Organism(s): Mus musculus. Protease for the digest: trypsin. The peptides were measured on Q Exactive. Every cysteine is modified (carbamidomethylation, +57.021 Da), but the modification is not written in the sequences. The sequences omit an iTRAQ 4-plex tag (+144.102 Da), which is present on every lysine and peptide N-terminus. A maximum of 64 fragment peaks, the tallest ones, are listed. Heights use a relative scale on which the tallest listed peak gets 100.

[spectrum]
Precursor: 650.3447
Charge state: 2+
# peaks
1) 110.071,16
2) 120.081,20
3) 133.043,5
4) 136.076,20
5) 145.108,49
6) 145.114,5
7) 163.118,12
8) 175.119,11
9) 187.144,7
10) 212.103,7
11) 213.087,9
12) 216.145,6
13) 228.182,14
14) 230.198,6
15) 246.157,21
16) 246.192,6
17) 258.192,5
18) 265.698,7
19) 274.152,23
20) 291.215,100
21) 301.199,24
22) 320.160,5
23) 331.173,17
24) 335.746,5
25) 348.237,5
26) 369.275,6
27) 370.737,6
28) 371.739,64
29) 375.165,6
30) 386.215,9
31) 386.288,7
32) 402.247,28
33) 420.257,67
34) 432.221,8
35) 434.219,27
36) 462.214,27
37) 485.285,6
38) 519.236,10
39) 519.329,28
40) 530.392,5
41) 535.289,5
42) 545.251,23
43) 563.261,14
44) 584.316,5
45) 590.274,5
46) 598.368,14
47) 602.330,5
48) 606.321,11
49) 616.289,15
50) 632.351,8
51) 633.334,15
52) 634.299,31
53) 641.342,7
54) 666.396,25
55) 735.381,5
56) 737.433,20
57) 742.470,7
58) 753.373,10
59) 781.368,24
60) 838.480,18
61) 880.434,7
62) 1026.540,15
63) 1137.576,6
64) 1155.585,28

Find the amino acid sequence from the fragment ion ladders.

The precursor, m/z 650.3447 with charge state 2+, has neutral mass 1298.675 Da.

The y-ion series, read from the C-terminus, with a start of 19.018 (water plus a proton):
y1 291.215: +272.197 = K(+144.10)
y2 420.257: +129.042 = E
y3 519.329: +99.072 = V
y4 666.396: +147.067 = F
y5 737.433: +71.037 = A
y6 838.480: +101.047 = T
y8 1026.540: +188.060 = perhaps G + M, or S + T (order unknown)
MH+ minus the last y ion: 273.14 = E with the terminal +144.10

Reading from the N-terminal end, the b series starts at a proton (1.007):
b1 274.152: +273.145 = E with the terminal +144.10
b2 331.173: +57.021 = G
b3 462.214: +131.041 = M
b4 563.261: +101.047 = T
b5 634.299: +71.038 = A
b6 781.368: +147.069 = F
b7 880.434: +99.066 = V
End of the b ladder to MH+ - H2O: 401.24 = perhaps E + K(+144.10) (order unknown)

EGMTAFVEK is the matched peptide, and its calculated mass is 1298.678 Da.

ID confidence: very strong, 99%
Ions assigned:
291.22	y1
420.26	y2
145.11	tag ion
634.30	b5
402.25	y2-H2O
519.33	y3
462.21	b3
434.22	a3
666.40	y4
781.37	b6
274.15	b1
545.25	b4-H2O
246.16	a1
120.08	immonium F
737.43	y5
838.48	y6
331.17	b2
1026.54	y8
616.29	b5-H2O
563.26	b4
753.37	a6
641.34	parent-H2O²⁺
880.43	b7
320.16	int. TAF